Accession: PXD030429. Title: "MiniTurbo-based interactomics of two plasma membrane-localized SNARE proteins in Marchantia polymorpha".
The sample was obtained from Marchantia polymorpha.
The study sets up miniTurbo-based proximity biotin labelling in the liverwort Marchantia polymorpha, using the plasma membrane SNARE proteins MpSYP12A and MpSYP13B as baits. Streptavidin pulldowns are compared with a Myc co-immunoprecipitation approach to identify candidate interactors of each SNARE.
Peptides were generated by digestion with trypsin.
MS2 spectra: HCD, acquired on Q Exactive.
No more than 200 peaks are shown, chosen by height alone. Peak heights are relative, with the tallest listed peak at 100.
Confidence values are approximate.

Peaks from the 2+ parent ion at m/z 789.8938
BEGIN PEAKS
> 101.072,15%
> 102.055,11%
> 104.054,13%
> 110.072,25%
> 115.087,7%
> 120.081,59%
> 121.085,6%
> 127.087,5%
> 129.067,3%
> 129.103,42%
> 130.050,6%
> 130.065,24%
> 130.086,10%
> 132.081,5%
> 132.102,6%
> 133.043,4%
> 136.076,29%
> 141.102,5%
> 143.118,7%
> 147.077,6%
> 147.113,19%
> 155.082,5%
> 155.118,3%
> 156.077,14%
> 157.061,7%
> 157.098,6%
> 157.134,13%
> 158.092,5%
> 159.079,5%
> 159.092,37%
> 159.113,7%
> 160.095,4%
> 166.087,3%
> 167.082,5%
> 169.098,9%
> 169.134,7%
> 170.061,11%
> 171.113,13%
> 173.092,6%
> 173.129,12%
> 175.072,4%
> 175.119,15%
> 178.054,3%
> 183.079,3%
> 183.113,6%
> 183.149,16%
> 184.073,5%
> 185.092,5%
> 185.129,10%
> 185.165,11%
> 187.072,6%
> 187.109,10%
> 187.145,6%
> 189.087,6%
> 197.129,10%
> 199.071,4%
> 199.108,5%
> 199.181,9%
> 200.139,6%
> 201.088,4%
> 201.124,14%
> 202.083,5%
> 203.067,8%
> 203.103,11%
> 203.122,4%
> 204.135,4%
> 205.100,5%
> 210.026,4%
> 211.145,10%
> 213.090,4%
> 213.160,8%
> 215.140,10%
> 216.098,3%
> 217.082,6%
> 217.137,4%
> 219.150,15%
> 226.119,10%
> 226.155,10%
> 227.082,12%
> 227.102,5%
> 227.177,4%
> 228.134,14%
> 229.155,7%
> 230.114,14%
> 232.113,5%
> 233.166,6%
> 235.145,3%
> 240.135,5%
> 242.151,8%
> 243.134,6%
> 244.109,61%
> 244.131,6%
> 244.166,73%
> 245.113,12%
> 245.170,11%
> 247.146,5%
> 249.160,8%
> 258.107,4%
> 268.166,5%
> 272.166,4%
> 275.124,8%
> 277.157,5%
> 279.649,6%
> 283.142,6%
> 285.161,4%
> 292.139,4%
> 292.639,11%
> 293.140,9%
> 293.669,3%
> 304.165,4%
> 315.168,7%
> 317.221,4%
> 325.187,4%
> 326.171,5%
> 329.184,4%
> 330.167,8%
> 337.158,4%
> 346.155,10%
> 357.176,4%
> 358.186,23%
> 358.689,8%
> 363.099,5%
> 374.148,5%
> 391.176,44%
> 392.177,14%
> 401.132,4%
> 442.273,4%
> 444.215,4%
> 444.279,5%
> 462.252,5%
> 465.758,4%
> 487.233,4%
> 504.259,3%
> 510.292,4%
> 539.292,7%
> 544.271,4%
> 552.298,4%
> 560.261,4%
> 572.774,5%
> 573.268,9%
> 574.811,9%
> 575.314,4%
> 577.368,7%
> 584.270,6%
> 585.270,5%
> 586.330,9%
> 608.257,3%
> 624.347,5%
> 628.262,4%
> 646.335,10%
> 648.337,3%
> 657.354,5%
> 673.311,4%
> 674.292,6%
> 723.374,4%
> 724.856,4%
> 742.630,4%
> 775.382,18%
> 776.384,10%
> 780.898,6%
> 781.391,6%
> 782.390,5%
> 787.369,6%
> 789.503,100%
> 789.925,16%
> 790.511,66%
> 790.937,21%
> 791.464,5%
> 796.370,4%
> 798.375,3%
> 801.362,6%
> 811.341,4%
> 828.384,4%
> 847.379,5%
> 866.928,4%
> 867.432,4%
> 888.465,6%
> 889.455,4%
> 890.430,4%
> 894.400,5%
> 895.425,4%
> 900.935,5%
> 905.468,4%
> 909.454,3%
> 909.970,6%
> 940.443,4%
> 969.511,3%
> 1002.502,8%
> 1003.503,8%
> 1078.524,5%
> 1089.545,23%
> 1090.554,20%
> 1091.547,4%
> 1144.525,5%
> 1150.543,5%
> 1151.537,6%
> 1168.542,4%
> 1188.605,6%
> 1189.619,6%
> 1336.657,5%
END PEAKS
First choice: WGFVSNIESDSIPK
Posterior probability: 0.99
Chemical formula: C72H107N17O23; Explained intensity: 31%; Cleavages seen: 10 of 13; Source protein: Uncharacterized protein (AXG93_1130s1460, A0A176VHK2); Position in protein: 120-133; Precursor neutral mass: 1577.773 Da; Stretches of unproven order: W1-G2, S9-D10, S11-I12
Peak identities:
- y1, 147.113
- y2, 244.166
- y4, 444.279
- y6, 646.335
- y7, 775.382
- y8, 888.465
- y9, 1002.502
- y10, 1089.545
- y11, 1188.605
- b2, 244.109
- b3, 391.176
- y1-H2O, 129.103
- y1-NH3, 130.086
- y2-H2O, 226.155
- b6-H2O, 673.311
- b6-NH3, 674.292
- b7-NH3, 787.369
- precursor-H2O++, 780.898
- GFV internal, 304.165
- SNI internal, 315.168
- IES internal, 330.167
- NIE internal, 357.176
- imm. E, 102.055
- imm. F, 120.081
- imm. W, 159.092
- imm. F isotope, 121.085
- imm. W isotope, 160.095
- b2 isotope, 245.113
- y2 isotope, 245.170
- b3 isotope, 392.177
- y7 isotope, 776.384
- y9 isotope, 1003.503
- y10 isotope, 1090.554